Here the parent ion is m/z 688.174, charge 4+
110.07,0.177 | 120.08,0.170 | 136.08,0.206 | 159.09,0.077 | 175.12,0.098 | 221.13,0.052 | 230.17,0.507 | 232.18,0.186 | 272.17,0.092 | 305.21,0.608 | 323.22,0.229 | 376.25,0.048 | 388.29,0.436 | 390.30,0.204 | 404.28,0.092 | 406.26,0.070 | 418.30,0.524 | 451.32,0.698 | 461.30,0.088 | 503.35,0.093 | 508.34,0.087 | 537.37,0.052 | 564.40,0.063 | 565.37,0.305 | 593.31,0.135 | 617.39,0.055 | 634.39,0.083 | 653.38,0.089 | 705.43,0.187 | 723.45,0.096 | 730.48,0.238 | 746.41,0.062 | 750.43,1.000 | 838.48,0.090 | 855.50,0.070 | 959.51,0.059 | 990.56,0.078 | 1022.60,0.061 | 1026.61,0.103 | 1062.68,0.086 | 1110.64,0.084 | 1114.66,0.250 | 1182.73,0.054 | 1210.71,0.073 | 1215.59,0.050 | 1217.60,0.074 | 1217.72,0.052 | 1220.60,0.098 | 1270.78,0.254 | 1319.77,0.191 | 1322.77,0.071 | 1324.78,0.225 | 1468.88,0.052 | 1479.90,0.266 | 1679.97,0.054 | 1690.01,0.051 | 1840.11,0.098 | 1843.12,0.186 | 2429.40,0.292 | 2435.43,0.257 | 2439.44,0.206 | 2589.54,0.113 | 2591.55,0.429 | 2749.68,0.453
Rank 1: (tmtpro)-LFWSK(tmtpro)PTVK(tmtpro)PSDK(tmtpro), 99%
Modifications: a TMTpro tag on the N-terminus, a TMTpro tag on K5, a TMTpro tag on K9 and a TMTpro tag on K13; Formula: C105[13C]28H213N21[15N]8O31; Calculated monoisotopic mass: 2748.6684 Da; Matched intensity: 46%; Backbone bonds with an ion: 9 of 12; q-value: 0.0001; From protein: CD109 antigen (Cd109, Q8R422); Taxon: Mus musculus; Order taken from the database: W3-S4, P6-T7, S11-D12
Interpreted peaks: {"120.08": "Imm-F", "159.09": "Imm-W", "305.21": "cleaved tag", "390.30": "a1", "418.30": "b1", "451.32": "y1", "537.37": "a2", "565.37": "b2", "617.39": "internal-SK(tmtpro)P", "653.38": "y3", "723.45": "a3", "730.48": "internal-K(tmtpro)PTV", "750.43": "y4", "838.48": "b4", "1182.73": "y5", "1270.78": "b5", "1468.88": "b7", "1479.90": "y8", "2749.68": "parent"}

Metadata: Origin (species): Mus musculus. Enzyme used for proteolysis: trypsin. The instrument was Orbitrap Fusion Lumos.